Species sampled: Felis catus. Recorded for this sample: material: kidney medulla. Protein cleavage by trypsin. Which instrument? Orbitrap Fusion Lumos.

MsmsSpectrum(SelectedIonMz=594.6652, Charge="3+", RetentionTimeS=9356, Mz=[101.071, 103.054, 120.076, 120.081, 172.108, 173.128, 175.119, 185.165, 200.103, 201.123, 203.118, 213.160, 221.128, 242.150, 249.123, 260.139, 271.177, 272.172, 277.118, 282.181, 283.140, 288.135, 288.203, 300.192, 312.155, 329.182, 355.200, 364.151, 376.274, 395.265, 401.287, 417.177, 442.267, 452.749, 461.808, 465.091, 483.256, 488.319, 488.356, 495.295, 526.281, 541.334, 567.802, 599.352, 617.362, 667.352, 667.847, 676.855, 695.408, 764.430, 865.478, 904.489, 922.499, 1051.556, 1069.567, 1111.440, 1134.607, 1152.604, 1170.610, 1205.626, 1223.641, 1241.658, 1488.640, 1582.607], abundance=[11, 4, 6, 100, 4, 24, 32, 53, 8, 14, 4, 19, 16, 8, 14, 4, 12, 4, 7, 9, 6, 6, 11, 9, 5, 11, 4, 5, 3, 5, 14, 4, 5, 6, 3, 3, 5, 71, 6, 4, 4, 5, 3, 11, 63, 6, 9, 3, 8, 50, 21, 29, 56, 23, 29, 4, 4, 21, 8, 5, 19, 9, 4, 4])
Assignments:
ion	m/z
y1	175.119
y2	288.203
y3	401.287
y4	488.319
y5	617.362
y6	764.430
y7	865.478
y8	922.499
y9	1069.567
y10	1170.610
y11	1241.658
b2	213.160
b3	300.192
b5	541.334
y2-NH3	271.177
y5-H2O	599.352
y8-H2O	904.489
y8-H2O^2+	452.749
y9-H2O	1051.556
y9-H2O^2+	526.281
y10-H2O	1152.604
y11-H2O	1223.641
b3-H2O	282.181
b4-H2O	395.265
b7-H2O	695.408
a2	185.165
int QA-CO	172.108
int LS-CO	173.128
int QA	200.103
int LS	201.123
int TF-CO	221.128
int LQ	242.150
int TF	249.123
int FE	277.118
int SLQ	329.182
int FES	364.151
int LSLQ	442.267
Imm-Q	101.071
Imm-F	120.081
Proposed peptide: VLSLQATFGTFESILR (confident)
Mods: none
Theoretical neutral mass: 1780.9723 Da
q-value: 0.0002
Protein match: Cytoskeleton associated protein 4 (CKAP4, A0ABI7ZVG0)
Species: Felis catus
Precursor neutral mass: 1780.974 Da
Residues the ladder does not order: V1-L2, L4-Q5